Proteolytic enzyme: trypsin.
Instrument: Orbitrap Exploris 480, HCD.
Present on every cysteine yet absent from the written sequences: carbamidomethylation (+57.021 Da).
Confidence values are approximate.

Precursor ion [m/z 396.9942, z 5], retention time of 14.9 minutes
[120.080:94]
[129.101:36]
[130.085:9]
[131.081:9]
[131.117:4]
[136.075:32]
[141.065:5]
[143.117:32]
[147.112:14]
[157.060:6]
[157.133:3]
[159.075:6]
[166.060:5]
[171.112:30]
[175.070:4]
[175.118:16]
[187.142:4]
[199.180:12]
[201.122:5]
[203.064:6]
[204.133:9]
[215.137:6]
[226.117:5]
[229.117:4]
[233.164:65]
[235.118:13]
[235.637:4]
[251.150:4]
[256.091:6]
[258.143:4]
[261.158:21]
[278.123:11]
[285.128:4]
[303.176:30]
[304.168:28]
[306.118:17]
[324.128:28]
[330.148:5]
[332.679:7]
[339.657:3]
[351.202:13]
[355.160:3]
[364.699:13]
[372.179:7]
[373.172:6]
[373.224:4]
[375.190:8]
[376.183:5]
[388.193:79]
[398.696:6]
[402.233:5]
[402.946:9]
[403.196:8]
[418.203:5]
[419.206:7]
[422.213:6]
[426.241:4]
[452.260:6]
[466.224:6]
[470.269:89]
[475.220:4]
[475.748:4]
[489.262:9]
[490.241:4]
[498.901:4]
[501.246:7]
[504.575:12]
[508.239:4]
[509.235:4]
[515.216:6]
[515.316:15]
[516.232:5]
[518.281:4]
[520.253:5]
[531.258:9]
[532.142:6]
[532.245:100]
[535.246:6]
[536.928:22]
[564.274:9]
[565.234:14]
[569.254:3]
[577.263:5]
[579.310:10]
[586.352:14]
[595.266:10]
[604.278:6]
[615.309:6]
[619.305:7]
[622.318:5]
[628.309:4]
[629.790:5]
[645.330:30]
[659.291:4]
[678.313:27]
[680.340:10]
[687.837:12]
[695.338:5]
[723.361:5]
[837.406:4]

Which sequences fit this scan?
VASDPHHASEINKEDFGK [firm]

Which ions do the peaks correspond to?
immonium F at 120.080; y(1)-H2O at 129.101; a(2) at 143.117; b(2) at 171.112; y(14)+++ at 536.928; y(1) at 147.112; y(3) at 351.202; y(12)++ at 687.837; y(13)+++ at 504.575; y(5) at 595.266; y(9)-H2O++ at 531.258; y(2) at 204.133; y(1)-NH3 at 130.085; y(7)++ at 419.206; y(11)++ at 619.305; b(4) at 373.172; y(16)+++ at 604.278; y(4) at 466.224; y(6) at 723.361; y(5)-H2O at 577.263; b(10)++ at 516.232; b(12)++ at 629.790; y(7) at 837.406; y(8)++ at 475.748; b(3) at 258.143; b(4)-H2O at 355.160

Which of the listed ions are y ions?
y1, y2, y3, y4, y5, y6, y7, y8, y11, y12, y13, y14 and y16.

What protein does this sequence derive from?
K Homology domain-containing protein (nova-1, A0A4V0ILI5), residues 211 to 228.

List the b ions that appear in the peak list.
b2, b3, b4, b10 and b12.